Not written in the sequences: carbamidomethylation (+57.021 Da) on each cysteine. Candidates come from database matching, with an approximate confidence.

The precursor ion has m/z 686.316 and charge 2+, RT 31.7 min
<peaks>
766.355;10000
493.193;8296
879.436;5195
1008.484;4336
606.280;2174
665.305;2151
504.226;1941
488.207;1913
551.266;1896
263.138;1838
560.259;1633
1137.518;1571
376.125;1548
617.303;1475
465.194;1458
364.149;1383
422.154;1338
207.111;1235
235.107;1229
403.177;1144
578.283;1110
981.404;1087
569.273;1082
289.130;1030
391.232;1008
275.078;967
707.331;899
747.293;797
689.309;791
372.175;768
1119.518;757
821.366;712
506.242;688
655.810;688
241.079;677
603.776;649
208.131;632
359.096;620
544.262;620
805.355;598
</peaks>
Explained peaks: 263.138 y2 +PF, 391.232 y3 +K, 551.266 y4 +C, 665.305 y5 +N, 766.355 y6 +T, 879.436 y7 +I, 1008.484 y8 +E, 1137.518 y9 +E, 569.273 y9 2+, 235.107 b2 +AY, 364.149 b3 +E, 493.193 b4 +E, 606.280 b5 +I, 707.331 b6 +T, 821.366 b7 +N, 981.404 b8 +C, 603.776 b10 2+ +KP, 1119.518 y9-H2O, 560.259 y9-H2O 2+, 689.309 b6-H2O, 207.111 a2, 465.194 a4, 578.283 a5, 289.130 internal CK, 372.175 internal EEI, 376.125 internal TNC, 403.177 internal NCK, 422.154 internal YEE, 504.226 internal TNCK
Peptide matches:
  AYEEITNCKPF [0.99]
PTMs: only the fixed ones
Molecular formula: C61H90N14O20S
Calculated monoisotopic mass: 1370.6177 Da
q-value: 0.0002
Protein: TonB-dependent outer membrane receptor ChvT (chvT, A0A0H3CCA6)
Residues whose order the peaks leave open: A1-Y2

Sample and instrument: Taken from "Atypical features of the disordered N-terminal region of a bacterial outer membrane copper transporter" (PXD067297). The sample is from Caulobacter vibrioides NA1000. Recorded for this sample: strain: NA1000; medium: PYE. enzyme=trypsin. MS/MS acquired on timsTOF Pro.